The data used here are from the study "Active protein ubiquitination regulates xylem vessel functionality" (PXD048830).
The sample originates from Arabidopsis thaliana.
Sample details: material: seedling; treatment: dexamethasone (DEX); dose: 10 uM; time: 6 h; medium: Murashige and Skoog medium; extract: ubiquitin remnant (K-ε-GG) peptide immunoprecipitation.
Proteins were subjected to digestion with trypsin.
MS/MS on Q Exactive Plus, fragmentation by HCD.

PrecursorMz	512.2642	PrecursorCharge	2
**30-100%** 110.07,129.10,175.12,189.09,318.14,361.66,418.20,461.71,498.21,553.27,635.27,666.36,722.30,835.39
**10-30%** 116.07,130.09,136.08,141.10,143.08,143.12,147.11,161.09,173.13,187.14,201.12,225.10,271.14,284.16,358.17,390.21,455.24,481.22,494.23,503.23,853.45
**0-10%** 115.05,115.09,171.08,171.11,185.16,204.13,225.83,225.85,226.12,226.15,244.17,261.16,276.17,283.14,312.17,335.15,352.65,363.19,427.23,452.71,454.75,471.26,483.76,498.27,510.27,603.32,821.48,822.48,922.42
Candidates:
1) DK(+114.04)LYNTR (99%)
Backbone bonds with an ion: 6 of 6; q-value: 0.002
Fragment ions: y(1) at 175.12, y(2) at 276.17, y(3) at 390.21, y(4) at 553.27, y(5) at 666.36, y(6)++ at 454.75, b(2) at 358.17, b(3) at 471.26, immonium Y at 136.08